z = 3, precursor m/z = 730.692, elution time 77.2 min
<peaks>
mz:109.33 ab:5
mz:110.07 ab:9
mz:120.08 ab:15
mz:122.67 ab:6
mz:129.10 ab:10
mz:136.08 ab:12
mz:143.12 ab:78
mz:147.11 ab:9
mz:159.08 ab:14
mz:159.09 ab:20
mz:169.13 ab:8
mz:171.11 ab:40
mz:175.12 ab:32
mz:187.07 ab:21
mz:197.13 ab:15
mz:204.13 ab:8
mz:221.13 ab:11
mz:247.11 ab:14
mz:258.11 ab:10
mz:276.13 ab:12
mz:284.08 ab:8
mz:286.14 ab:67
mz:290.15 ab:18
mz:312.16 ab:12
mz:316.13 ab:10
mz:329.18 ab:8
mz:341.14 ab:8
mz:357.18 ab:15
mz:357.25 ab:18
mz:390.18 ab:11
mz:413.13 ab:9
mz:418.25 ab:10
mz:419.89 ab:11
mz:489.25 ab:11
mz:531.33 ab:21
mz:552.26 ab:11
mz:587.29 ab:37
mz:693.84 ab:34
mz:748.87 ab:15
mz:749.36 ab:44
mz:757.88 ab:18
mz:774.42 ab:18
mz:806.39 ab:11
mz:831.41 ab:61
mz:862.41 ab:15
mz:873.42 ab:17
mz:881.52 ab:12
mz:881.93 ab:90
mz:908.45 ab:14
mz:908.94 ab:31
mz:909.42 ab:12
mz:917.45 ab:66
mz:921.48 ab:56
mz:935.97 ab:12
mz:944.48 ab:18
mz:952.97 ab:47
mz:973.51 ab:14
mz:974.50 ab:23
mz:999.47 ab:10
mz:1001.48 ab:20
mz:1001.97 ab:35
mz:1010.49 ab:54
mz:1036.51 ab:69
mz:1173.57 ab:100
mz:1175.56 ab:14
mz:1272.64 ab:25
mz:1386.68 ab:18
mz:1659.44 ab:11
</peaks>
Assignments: 1173.57 [y9] | 881.93 [y14 2+] | 143.12 [a2] | 1036.51 [y8] | 286.14 [b3] | 917.45 [y15 2+] | 831.41 [y13 2+] | 921.48 [y7] | 1010.49 [y17 2+] | 952.97 [y16 2+] | 749.36 [y12-NH3 2+] | 171.11 [b2] | 587.29 [y9 2+] | 1001.97 [y17-NH3 2+] | 693.84 [y11 2+] | 175.12 [y1] | 908.94 [y15-NH3 2+] | 1272.64 [y10] | 187.07 [int(DA)] | 531.33 [y4] | 1001.48 [y17-H2O 2+] | 1386.68 [y11] | 757.88 [y12 2+] | 774.42 [y6] | 290.15 [y2] | 873.42 [y14-NH3 2+] | 120.08 [imm. F] | 748.87 [y12-H2O 2+] | 357.18 [b4] | 908.45 [y15-H2O 2+] | 159.08 [int(DA-CO)] | 276.13 [int(FQ)] | 489.25 [int(FQNV)] | 390.18 [int(FQN)] | 999.47 [b18-H2O 2+] | 418.25 [y3] | 258.11 [int(DAA)] | 110.07 [imm. H] | 329.18 [a4]
Proposed sequence: GLDAATFQNVHDFNELKDR - 99%
Mods: none; Explained intensity: 79%; Cleavages seen: 16 of 18; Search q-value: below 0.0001; Protein match: Centrosome and spindle pole-associated protein 1 (CSPP1, Q1MSJ5); Protein positions: 1001-1019; Protein's organism: Homo sapiens; Neutral mass: 2189.054 Da

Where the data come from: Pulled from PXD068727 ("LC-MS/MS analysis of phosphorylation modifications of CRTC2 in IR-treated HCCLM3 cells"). The sample material stems from Homo sapiens. Conditions of this sample: strain: HCCLM3; material: cells; treatment: ionizing irradiation; extract: CRTC2 pull-down, tryptic digest. enzyme=trypsin. Instrument and fragmentation method: Orbitrap Eclipse, HCD.